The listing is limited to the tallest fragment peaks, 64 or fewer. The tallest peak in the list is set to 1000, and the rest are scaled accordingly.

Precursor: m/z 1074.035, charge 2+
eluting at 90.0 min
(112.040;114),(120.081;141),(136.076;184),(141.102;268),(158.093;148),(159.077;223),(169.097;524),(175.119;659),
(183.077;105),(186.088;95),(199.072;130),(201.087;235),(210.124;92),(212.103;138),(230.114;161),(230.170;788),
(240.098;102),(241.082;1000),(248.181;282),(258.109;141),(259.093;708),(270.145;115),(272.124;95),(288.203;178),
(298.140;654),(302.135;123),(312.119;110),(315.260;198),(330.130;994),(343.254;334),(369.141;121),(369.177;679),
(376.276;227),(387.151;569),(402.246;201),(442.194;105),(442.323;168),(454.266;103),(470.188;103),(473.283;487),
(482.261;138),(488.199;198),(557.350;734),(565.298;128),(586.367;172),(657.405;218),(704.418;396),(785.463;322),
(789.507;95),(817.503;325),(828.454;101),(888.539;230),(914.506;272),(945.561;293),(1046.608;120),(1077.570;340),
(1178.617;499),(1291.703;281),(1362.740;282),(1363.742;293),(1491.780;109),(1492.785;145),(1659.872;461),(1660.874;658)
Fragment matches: 175.119 [y_1 +R], 288.203 [y_2 +L], 402.246 [y_3 +N], 473.283 [y_4 +A], 586.367 [y_5 +I], 657.405 [y_6 +A], 785.463 [y_7 +Q], 914.506 [y_8 +E], 1077.570 [y_9 +Y], 1178.617 [y_10 +T], 1291.703 [y_11 +L], 1362.740 [y_12 +A], 1491.780 [y_13 +E], 1659.872 [y_15 +PA], 259.093 [b_2 +[+42.0106]-SE], 330.130 [b_3 +A], 387.151 [b_4 +G], 488.199 [b_5 +T], 158.093 [y_1-NH3], 241.082 [b_2-H2O], 312.119 [b_3-H2O], 369.141 [b_4-H2O], 470.188 [b_5-H2O], 302.135 [a_3], 141.102 [int PA-CO], 159.077 [int GT], 169.097 [int PA], 183.077 [int EA-H2O], 186.088 [int AN], 201.087 [int EA], 212.103 [int AGT-H2O], 230.114 [int AGT], 240.098 [int EQ-H2O], 258.109 [int EQ], 270.145 [int TPA], 272.124 [int AEA], 298.140 [int PAE], 369.177 [int PAEA], 482.261 [int PAEAL], 136.076 [imm Y], 1363.742 [y_12 isotope], 1492.785 [y_13 isotope], 1660.874 [y_15 isotope]
Sequence: [+42.0106]-SEAGTPAEALTYEQAIANLR - very high, 99%
Modified residues: acetylation on the N-terminus
Chemical formula: C92H147N25O34
Monoisotopic mass: 2146.0542 Da
Intensity explained: 73%
Backbone bonds with an ion: 17 of 19
Taxon: Synechococcus elongatus
Order taken from the database: S1-E2, P6-A7

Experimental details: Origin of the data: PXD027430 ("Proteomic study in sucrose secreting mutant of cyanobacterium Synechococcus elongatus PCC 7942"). Source organism: Synechococcus elongatus PCC 7942 = FACHB-805. Proteolysis: trypsin. What were the spectra measured on? Q Exactive HF.